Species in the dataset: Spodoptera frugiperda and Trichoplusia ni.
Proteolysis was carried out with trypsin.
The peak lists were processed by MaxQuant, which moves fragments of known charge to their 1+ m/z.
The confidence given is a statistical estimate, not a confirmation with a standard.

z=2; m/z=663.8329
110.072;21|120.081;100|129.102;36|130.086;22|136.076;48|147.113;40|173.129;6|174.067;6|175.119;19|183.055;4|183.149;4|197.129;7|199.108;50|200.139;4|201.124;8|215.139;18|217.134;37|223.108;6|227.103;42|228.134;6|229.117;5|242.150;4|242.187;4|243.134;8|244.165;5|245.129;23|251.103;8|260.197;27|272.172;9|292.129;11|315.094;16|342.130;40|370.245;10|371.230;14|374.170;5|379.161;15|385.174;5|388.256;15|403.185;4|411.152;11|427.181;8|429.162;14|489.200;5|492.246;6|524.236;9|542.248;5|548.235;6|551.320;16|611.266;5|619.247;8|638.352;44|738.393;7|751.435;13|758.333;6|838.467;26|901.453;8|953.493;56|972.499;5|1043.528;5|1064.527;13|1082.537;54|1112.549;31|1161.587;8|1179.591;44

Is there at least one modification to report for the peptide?
No, none.

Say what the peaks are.
y(1) = 147.113; y(2) = 260.197; y(3) = 388.256; y(4) = 551.320; y(5) = 638.352; y(6) = 751.435; y(7) = 838.467; y(8) = 953.493; y(9) = 1082.537; y(10) = 1179.591; b(2) = 245.129; b(3) = 374.170; b(4) = 489.200; y(1)-H2O = 129.102; y(1)-NH3 = 130.086; y(2)-H2O = 242.187; y(3)-H2O = 370.245; y(3)-NH3 = 371.230; y(9)-H2O = 1064.527; y(10)-H2O = 1161.587; b(7)-H2O = 758.333; a(2) = 217.134; internal-SI-CO = 173.129; internal-PE-CO = 199.108; internal-SI = 201.124; internal-SY-CO = 223.108; internal-PE = 227.103; internal-QL = 242.150; internal-SY = 251.103; internal-YQ = 292.129; internal-PED = 342.130; internal-SYQ = 379.161; internal-DSIS = 403.185; internal-PEDS = 429.162; internal-ISYQ = 492.246; internal-PEDSI = 542.248; imm. F = 120.081; imm. Y = 136.076

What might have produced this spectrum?
1. FPEDSISYQLK [0.99]

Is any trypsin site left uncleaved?
Missed sites: 0.

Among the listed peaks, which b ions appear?
b2, b3 and b4.

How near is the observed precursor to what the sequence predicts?
The expected m/z is 663.8324, making the error +0.7 ppm.